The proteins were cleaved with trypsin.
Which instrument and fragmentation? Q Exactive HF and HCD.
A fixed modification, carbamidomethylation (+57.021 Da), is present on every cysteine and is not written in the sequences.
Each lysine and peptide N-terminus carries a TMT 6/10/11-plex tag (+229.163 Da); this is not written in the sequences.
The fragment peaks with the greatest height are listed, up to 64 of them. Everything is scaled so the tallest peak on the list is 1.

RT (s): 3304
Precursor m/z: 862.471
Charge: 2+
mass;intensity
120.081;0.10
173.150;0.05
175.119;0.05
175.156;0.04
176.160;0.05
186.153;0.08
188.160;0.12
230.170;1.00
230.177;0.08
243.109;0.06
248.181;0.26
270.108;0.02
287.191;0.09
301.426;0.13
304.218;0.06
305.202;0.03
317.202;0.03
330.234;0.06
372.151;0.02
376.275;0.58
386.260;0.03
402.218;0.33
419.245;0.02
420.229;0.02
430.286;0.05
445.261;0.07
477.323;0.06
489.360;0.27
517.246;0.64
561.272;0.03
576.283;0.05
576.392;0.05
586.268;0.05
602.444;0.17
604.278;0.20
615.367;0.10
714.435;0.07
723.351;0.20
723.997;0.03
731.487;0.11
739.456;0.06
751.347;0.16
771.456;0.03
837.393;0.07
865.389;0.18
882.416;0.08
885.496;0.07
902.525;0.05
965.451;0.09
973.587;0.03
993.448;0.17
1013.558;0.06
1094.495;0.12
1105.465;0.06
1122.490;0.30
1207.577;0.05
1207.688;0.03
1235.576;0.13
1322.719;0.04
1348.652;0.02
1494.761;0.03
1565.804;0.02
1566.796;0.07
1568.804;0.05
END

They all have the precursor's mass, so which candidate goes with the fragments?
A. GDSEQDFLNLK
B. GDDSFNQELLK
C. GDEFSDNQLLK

Selected: B, GDDSFNQELLK.

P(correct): 99%
Fragment matches:
imm(F): 120.081
whole tag: 230.170
internal-NQ: 243.109
b1: 287.191
internal-NQE: 372.151
y1: 376.275
b2: 402.218
y2: 489.360
b3: 517.246
a4: 576.283
b4-H2O: 586.268
y3: 602.444
b4: 604.278
a5: 723.351
y4: 731.487
b5: 751.347
a6: 837.393
b6: 865.389
a7: 965.451
y6: 973.587
b7: 993.448
a8: 1094.495
b8-NH3: 1105.465
b8: 1122.490
a9: 1207.577
y8: 1207.688
b9: 1235.576
y9: 1322.719
b10: 1348.652